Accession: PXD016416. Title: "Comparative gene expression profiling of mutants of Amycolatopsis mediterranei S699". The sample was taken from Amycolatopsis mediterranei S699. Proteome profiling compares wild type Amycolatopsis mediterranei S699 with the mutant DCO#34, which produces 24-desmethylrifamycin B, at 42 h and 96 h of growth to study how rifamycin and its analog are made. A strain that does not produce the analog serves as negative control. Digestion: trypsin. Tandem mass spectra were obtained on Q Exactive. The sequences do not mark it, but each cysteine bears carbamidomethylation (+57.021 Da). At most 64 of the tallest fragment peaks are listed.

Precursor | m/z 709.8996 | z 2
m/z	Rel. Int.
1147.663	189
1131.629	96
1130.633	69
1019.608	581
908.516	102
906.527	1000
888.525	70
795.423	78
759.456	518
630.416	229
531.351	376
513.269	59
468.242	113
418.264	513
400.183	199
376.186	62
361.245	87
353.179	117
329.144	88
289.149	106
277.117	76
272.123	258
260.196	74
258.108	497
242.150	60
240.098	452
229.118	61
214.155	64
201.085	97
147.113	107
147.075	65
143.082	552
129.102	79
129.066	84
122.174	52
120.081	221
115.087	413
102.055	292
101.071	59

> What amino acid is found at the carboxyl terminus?
Lysine [K].

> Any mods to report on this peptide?
No, none to report.

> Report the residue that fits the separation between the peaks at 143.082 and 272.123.
Taking the difference yields 129.041, in agreement with glutamate (E), residue mass 129.043.

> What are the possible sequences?
  AAEQLFEVLGTLK (prob. 99%)

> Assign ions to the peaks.
906.53 → y8+
1019.61 → y9+
143.08 → b2+
759.46 → y7+
418.26 → y4+
258.11 → internal EQ
240.10 → internal EQ-H2O
115.09 → a2+
531.35 → y5+
102.06 → immonium E
272.12 → b3+
630.42 → y6+
120.08 → immonium F
400.18 → b4+
1147.66 → y10+
147.11 → y1+
201.09 → internal AE
1131.63 → y10-NH3+ iso1
329.14 → internal AEQ
361.25 → y3+
129.10 → y1-H2O+
277.12 → internal FE
260.20 → y2+
888.53 → y8-H2O+
1130.63 → y10-NH3+
214.16 → internal QL-CO
376.19 → internal FEV
229.12 → internal EV
242.15 → internal QL
513.27 → b5+
101.07 → immonium Q

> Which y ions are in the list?
y1, y2, y3, y4, y5, y6, y7, y8, y9 and y10.